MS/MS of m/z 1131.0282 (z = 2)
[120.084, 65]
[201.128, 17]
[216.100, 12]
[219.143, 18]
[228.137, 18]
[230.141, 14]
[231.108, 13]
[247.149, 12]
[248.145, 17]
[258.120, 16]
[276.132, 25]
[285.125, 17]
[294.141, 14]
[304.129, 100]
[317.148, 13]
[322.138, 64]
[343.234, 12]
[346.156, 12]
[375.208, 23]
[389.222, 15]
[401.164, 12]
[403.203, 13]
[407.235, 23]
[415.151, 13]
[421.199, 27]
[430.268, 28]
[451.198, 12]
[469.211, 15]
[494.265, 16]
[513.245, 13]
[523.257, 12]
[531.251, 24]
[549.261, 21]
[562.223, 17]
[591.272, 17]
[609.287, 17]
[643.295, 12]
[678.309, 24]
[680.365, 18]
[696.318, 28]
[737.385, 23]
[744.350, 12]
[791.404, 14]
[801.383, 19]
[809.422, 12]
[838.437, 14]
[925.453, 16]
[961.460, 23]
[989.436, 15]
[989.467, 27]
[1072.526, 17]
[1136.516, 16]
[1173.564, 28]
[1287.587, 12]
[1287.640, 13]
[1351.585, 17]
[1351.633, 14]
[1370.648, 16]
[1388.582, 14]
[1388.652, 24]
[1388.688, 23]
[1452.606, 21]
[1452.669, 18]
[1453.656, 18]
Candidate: SSFVQFLTNTFSTGSYSLM[+15.9949]K
Probability: 99%
Formula: C102H153N23O33S; Mass error: -13.4 ppm; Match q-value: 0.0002; From protein: Cag pathogenicity island protein CagA (CagA, A0A097ZNM1); Residues: 1139-1158; Neutral mass: 2260.042 Da; Residues the ladder does not order: S1-F3, V4-Q5, F6-L7, N9-T10, S12-T13, S15-Y16, L18-K20
Ion assignments: 294.141 a3+ | 304.129 b3-H2O+ | 317.148 TNT internal | 322.138 b3+ | 343.234 y3-CH4SO+ | 389.222 y3-H2O+ | 403.203 b4-H2O+ | 407.235 y3+ | 430.268 y4-CH4SO+ | 494.265 y4+ | 531.251 b5-H2O+ | 549.261 b5+ | 680.365 y6-CH4SO+ | 737.385 y7-CH4SO+ | 744.350 y6+ | 791.404 b7-H2O+ | 801.383 y7+ | 809.422 b7+ | 838.437 y8-CH4SO+ | 961.460 y17-H2O++ | 989.467 y9+ | 1072.526 y10-CH4SO+ | 1136.516 y10+ | 1351.633 y12+ | 1452.669 y13+

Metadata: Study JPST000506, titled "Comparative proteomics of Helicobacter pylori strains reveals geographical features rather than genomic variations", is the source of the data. Sample details: organism: Helicobacter pylori. Cleavage enzyme: trypsin.